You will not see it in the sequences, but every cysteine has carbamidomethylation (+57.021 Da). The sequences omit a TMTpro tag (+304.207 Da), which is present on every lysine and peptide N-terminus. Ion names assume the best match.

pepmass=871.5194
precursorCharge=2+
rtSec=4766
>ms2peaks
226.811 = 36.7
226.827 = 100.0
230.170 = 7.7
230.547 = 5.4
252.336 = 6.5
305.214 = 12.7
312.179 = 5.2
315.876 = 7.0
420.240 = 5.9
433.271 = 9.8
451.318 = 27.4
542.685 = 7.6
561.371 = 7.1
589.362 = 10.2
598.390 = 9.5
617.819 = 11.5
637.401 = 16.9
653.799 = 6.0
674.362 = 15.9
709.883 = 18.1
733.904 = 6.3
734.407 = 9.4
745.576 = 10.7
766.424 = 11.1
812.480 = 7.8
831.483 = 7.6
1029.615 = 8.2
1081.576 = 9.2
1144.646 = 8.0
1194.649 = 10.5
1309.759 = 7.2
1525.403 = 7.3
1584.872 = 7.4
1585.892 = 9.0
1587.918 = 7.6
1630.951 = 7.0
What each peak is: y1 = 451.318 | y2 = 598.390 | y4 = 812.480 | y9 = 1309.759 | b1 = 433.271 | b3 = 589.362 | b5 = 831.483 | b7 = 1029.615 | b8 = 1144.646 | a3 = 561.371 | tag ion = 305.214
Shortlist:
- QGVIEVVDFK: 99%
Modifications: only the fixed ones; Theoretical neutral mass: 1741.0271 Da; Share of listed intensity explained: 25%; Bond coverage: 7 of 9; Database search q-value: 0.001; Neutral mass: 1741.024 Da

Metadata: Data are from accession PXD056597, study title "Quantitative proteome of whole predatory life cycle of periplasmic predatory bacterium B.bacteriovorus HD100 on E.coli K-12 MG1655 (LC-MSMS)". The sample was obtained from Bdellovibrio bacteriovorus HD100. Experimental condition: strain: HD100 and K-12 MG1655; material: cell pellet; genotype: wild type; medium: Ca/HEPES buffer. Digest: trypsin. Instrument used: Orbitrap Fusion Lumos.